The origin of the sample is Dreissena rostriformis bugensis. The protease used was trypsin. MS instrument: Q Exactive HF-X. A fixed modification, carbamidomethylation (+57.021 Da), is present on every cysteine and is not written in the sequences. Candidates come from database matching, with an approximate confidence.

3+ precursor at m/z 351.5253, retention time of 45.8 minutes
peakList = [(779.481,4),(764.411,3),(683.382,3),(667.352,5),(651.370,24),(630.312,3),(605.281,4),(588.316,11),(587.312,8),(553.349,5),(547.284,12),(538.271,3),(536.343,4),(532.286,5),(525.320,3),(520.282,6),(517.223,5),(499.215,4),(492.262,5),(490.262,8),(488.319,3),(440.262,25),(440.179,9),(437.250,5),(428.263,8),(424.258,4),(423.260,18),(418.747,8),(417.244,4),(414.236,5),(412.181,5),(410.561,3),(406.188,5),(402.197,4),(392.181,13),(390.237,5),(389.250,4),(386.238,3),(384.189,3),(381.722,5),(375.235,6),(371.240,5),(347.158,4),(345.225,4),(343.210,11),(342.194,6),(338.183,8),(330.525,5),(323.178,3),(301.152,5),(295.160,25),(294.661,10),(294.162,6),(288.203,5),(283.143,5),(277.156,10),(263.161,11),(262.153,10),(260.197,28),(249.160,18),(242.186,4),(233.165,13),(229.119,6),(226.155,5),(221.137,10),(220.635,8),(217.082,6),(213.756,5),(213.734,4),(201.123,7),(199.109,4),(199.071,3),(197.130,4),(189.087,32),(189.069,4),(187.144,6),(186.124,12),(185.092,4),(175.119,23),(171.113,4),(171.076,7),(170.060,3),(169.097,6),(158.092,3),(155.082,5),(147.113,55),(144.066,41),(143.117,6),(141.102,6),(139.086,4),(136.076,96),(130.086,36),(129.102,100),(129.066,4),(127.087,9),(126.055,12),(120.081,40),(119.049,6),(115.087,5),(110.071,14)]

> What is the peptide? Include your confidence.
DTGKDLYIK
Certainty: 0.99

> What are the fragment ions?
129.102	y1-18
130.086	y1-17
136.076	Y immonium
147.113	y1
189.087	a2
199.071	b2-18
217.082	b2
242.186	y2-18
260.197	y2
301.152	internal-GKD
381.722	y6-17^2
384.189	b4-18
390.237	y6^2
392.181	internal-DLY
402.197	b4
414.236	internal-GKDL
418.747	y7^2
423.260	y3
499.215	b5-18
517.223	b5
536.343	y4
630.312	b6
651.370	y5

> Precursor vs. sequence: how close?
theoretical_mz=351.5256; error=-0.9 ppm.